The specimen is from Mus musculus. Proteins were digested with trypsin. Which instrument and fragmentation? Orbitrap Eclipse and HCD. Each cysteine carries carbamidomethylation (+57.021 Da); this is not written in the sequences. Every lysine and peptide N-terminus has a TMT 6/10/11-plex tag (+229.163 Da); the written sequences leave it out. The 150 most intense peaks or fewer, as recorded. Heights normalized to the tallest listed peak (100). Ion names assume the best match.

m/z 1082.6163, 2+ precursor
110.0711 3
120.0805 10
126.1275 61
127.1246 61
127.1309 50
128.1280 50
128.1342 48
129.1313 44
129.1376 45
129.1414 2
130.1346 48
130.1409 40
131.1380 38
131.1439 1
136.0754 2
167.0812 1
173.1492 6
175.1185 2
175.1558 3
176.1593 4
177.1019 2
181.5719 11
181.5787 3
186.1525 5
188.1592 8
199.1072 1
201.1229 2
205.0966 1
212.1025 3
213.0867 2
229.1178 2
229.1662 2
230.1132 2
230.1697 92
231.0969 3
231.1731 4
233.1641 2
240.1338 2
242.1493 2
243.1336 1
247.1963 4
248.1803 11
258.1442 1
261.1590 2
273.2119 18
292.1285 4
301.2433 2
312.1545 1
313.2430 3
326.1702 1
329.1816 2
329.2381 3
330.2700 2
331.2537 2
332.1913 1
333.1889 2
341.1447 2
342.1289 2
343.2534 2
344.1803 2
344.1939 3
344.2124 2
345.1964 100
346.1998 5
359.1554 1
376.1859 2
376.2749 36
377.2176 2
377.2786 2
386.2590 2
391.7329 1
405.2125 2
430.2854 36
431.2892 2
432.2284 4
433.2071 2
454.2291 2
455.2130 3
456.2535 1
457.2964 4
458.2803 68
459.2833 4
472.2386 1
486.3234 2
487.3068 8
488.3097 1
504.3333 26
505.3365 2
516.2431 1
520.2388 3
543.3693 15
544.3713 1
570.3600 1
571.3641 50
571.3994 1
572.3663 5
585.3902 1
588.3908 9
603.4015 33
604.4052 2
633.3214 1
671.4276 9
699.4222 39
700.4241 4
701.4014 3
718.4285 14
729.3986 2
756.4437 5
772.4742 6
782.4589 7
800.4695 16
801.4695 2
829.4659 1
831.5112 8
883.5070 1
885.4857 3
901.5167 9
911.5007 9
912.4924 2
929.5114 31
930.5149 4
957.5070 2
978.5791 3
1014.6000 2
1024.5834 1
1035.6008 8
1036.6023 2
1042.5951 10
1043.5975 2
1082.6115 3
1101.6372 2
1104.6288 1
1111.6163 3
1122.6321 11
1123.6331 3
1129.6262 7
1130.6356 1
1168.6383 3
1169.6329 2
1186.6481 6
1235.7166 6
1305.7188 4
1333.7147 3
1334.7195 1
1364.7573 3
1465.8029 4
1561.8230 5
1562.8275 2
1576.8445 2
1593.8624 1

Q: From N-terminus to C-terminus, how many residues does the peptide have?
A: Residues: 15.

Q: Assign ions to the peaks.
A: 376.2749 -> y1 +K, 504.3333 -> y2 +Q, 603.4015 -> y3 +V, 718.4285 -> y4 +D, 831.5112 -> y5 +L, 978.5791 -> y6 +F, 1035.6008 -> y7 +G, 1122.6321 -> y8 +S, 1235.7166 -> y9 +L, 1364.7573 -> y10 +E, 1465.8029 -> y11 +T, 1593.8624 -> y12 +Q, 345.1964 -> b1 +D, 458.2803 -> b2 +L, 571.3641 -> b3 +L, 699.4222 -> b4 +Q, 800.4695 -> b5 +T, 929.5114 -> b6 +E, 1042.5951 -> b7 +L, 1129.6262 -> b8 +S, 1186.6481 -> b9 +G, 1333.7147 -> b10 +F, 1561.8230 -> b12 +LD, 486.3234 -> y2-H2O, 487.3068 -> y2-NH3, 585.3902 -> y3-H2O, 701.4014 -> y4-NH3, 1104.6288 -> y8-H2O, 1576.8445 -> y12-NH3, 901.5167 -> y14-H2O++, 782.4589 -> b5-H2O, 911.5007 -> b6-H2O, 912.4924 -> b6-NH3, 1024.5834 -> b7-H2O, 1111.6163 -> b8-H2O, 1168.6383 -> b9-H2O, 430.2854 -> a2, 543.3693 -> a3, 671.4276 -> a4, 772.4742 -> a5, 1014.6000 -> a7, 1101.6372 -> a8, 1305.7188 -> a10, 1082.6115 -> precursor++, 177.1019 -> GF-CO internal, 201.1229 -> LS internal, 205.0966 -> GF internal, 212.1025 -> QT-H2O internal, 213.0867 -> TE-H2O internal, 229.1178 -> LD internal, 230.1132 -> QT internal, 231.0969 -> TE internal, 233.1641 -> FL-CO internal, 240.1338 -> LSG-H2O internal, 242.1493 -> LQ internal, 243.1336 -> EL internal, 258.1442 -> LSG internal, 261.1590 -> FL internal, 292.1285 -> SGF internal, 326.1702 -> TEL-H2O internal, 341.1447 -> QTE-H2O internal, 344.1803 -> TEL internal, 359.1554 -> QTE internal, 376.1859 -> FLD internal, 405.2125 -> LSGF internal, 433.2071 -> GFLD internal, 472.2386 -> LQTE internal, 120.0805 -> imm(F), 230.1697 -> tag ion, 126.1275 -> tag reporter, 127.1246 -> tag reporter, 127.1309 -> tag reporter, 128.1280 -> tag reporter, 128.1342 -> tag reporter, 129.1313 -> tag reporter, 129.1376 -> tag reporter, 129.1414 -> tag reporter, 130.1346 -> tag reporter, 130.1409 -> tag reporter, 131.1380 -> tag reporter, 131.1439 -> tag reporter, 231.1731 -> tag ion isotope, 346.1998 -> b1 isotope, 377.2786 -> y1 isotope, 431.2892 -> a2 isotope, 459.2833 -> b2 isotope, 488.3097 -> y2-NH3 isotope, 505.3365 -> y2 isotope, 544.3713 -> a3 isotope, 572.3663 -> b3 isotope, 604.4052 -> y3 isotope, 700.4241 -> b4 isotope, 801.4695 -> b5 isotope, 930.5149 -> b6 isotope, 1036.6023 -> y7 isotope, 1043.5975 -> b7 isotope, 1123.6331 -> y8 isotope, 1130.6356 -> b8 isotope, 1169.6329 -> b9-H2O isotope, 1334.7195 -> b10 isotope, 1562.8275 -> b12 isotope

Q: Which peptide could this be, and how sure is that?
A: DLLQTELSGFLDVQK
Assignment confidence: 0.99